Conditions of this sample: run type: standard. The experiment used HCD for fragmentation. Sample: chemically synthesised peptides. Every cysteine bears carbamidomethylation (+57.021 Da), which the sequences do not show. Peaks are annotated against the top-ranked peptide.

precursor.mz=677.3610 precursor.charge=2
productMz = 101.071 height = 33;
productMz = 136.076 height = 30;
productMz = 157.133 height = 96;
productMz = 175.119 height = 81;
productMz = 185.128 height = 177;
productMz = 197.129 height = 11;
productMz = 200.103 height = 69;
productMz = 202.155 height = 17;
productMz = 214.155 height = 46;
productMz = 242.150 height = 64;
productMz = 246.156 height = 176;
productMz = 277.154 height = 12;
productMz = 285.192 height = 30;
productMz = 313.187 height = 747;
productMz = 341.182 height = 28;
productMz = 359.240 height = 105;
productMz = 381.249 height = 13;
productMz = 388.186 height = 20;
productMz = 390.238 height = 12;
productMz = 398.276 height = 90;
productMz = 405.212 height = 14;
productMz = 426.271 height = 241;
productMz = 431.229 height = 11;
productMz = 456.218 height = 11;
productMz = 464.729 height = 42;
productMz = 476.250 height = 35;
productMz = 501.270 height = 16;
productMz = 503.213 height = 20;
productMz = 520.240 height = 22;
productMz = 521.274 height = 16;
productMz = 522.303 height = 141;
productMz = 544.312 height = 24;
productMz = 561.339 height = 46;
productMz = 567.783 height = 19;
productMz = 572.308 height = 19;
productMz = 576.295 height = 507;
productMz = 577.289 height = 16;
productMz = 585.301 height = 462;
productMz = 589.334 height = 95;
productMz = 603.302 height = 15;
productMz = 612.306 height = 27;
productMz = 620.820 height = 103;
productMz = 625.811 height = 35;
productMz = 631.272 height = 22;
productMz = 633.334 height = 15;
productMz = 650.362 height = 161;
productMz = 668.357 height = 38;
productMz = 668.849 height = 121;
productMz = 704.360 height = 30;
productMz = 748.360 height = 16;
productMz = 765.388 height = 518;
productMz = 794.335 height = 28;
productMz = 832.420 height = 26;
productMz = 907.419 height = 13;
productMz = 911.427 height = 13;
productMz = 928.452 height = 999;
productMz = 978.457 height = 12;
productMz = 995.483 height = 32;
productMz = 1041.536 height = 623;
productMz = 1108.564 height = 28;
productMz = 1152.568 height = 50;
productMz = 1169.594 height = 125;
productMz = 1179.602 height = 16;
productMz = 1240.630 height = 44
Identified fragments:
ion	m/z
immonium Q	101.071
immonium Y	136.076
a2	157.133
y1	175.119
b2	185.128
internal AQ	200.103
internal QL-28	214.155
internal QL	242.150
y2	246.156
internal LY	277.154
a3	285.192
b3	313.187
y3	359.240
a4	398.276
internal QLY	405.212
b4	426.271
y7-17^2+	456.218
y7^2+	464.729
internal AQLY	476.250
internal QLYD	520.240
y8^2+	521.274
y4	522.303
a5	561.339
b5-17	572.308
y9-18^2+	576.295
y9^2+	585.301
b5	589.334
y10-17^2+	612.306
y10^2+	620.820
y5-17	633.334
y5	650.362
parent-18^2+	668.357
parent-17^2+	668.849
b6	704.360
y6-17	748.360
y6	765.388
b7	832.420
y7-17	911.427
y7	928.452
b8-17	978.457
b8	995.483
y8	1041.536
b9	1108.564
y9-17	1152.568
y9	1169.594
b10	1179.602
y10	1240.630
Hits:
1) LAQLYDQYLAR	99%
Mods: none
Formula: C62H96N16O18
Monoisotopic mass: 1352.7089 Da
Precursor error: -1.0 ppm
Intensity explained: 95%
Cleavages seen: 10 of 10
Measured neutral mass: 1352.707 Da